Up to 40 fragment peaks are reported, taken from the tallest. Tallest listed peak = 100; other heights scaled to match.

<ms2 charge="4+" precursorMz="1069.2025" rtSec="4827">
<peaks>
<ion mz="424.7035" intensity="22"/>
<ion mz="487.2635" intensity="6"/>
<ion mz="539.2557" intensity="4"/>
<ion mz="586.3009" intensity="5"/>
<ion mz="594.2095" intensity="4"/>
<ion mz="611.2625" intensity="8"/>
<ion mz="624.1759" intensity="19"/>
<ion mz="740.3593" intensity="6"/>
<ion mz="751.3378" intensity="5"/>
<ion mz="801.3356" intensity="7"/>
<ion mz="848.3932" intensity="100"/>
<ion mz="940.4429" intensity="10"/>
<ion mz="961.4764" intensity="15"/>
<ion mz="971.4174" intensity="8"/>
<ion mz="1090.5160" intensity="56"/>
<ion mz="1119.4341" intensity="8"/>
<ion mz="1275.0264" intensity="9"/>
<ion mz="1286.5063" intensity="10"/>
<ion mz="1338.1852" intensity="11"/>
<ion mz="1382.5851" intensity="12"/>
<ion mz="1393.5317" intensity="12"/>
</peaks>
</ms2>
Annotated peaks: 751.3378: y6 | 848.3932: y7 | 424.7035: y7^2+ | 961.4764: y8 | 1090.5160: y9
Call: DPSVDITQDLVDESEEERFDDM[Oxidation]S[Phospho]S[Phospho]PGLELPSC[Carbamidomethyl]ELSR isolated at M+1
Match probability: 0.15
Competing matches: DPSVDITQDLVDES[Phospho]EEERFDDM[Oxidation]SS[Phospho]PGLELPSC[Carbamidomethyl]ELSR isolated at M+1 - 0.15; DPS[Phospho]VDITQDLVDESEEERFDDM[Oxidation]SS[Phospho]PGLELPSC[Carbamidomethyl]ELSR isolated at M+1 - 0.10; DPSVDIT[Phospho]QDLVDESEEERFDDM[Oxidation]SS[Phospho]PGLELPSC[Carbamidomethyl]ELSR isolated at M+1 - 0.05
The site of the modification is ambiguous.

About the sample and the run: Species sampled: Homo sapiens. Proteolytic enzyme: trypsin. The mass spectrometer used for acquisition was Q Exactive.